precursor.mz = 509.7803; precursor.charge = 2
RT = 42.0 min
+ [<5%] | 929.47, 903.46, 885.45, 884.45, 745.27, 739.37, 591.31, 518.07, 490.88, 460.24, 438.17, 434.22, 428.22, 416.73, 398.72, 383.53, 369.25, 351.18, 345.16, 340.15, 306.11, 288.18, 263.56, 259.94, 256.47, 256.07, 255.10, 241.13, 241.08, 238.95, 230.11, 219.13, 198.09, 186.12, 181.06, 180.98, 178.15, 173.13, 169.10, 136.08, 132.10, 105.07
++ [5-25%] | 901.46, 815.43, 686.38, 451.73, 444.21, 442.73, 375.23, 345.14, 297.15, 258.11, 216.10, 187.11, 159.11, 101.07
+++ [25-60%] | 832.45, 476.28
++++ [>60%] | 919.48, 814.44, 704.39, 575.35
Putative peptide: VSQEVTRSL
How sure: 99%
Modified residues: none; Share of listed intensity explained: 89%; Backbone bonds with an ion: 8 of 8; Protein: Syntaxin-binding protein 1 (STXBP1, P61764); Protein positions: 299-307; Taxon: Homo sapiens
Peak assignments: 132.10 is y1 | 219.13 is y2 | 375.23 is y3 | 476.28 is y4 | 575.35 is y5 | 288.18 is y5²⁺ | 704.39 is y6 | 832.45 is y7 | 416.73 is y7²⁺ | 919.48 is y8 | 460.24 is y8²⁺ | 187.11 is b2 | 444.21 is b4 | 686.38 is y6-H2O | 814.44 is y7-H2O | 815.43 is y7-NH3 | 901.46 is y8-H2O | 451.73 is y8-NH3²⁺ | 169.10 is b2-H2O | 297.15 is b3-H2O | 159.11 is a2 | 198.09 is internal SQ-H2O | 216.10 is internal SQ | 230.11 is internal QE-CO | 258.11 is internal QE | 345.14 is internal SQE | 101.07 is Q immonium

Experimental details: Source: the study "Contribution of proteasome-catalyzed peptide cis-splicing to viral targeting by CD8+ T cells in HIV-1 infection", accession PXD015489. The sample originates from Homo sapiens. The peptides were analyzed without enzymatic digestion. Data were collected on Orbitrap Fusion Lumos.